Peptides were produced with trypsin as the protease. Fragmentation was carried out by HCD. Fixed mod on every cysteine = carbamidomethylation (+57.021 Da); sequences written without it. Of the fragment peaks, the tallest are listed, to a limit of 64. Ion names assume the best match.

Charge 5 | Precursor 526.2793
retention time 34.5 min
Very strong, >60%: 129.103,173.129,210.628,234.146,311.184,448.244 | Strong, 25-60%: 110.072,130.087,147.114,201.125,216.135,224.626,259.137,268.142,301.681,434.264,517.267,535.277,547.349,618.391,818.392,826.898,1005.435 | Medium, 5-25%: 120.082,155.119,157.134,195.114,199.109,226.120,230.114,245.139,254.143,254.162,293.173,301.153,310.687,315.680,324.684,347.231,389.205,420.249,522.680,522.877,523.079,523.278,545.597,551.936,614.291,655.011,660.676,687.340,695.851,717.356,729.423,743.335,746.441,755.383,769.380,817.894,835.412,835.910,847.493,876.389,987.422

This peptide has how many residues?
A total of 23 residues.

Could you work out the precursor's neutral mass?
Taking the proton mass 1.00728 off the m/z and then multiplying by 5 gives 2626.360 Da.

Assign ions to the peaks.
129.103 is y1-H2O, 234.146 is y2, 448.244 is b4, 173.129 is int. SL-CO, 311.184 is b3, 434.264 is y4, 110.072 is immonium H, 224.626 is b4++, 268.142 is b5++, 826.898 is b14++, 618.391 is y6, 259.137 is b5-H2O++, 130.087 is y1-NH3, 535.277 is b5, 147.114 is y1, 216.135 is y2-H2O, 818.392 is b14-H2O++ iso1, 517.267 is b5-H2O, 201.125 is int. SL, 547.349 is y5, 420.249 is a4, 523.079 is precursor-NH3^5 iso1, 254.162 is b2, 695.851 is b12++, 817.894 is b14-H2O++, 389.205 is b7++, 729.423 is y7-NH3, 315.680 is b6-H2O++, 522.877 is precursor-NH3^5, 847.493 is y8, 324.684 is b6++, 660.676 is y17+++, 120.082 is immonium F, 230.114 is int. TQ, 347.231 is y3, 523.278 is precursor-NH3^5 iso2, 769.380 is b13++, 687.340 is b12-NH3++, 293.173 is b3-H2O, 522.680 is precursor-H2O^5, 301.153 is int. TQA, 746.441 is y7

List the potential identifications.
RPGHSLEAEREQFDKTQAISISK
Confidence in the match: 0.99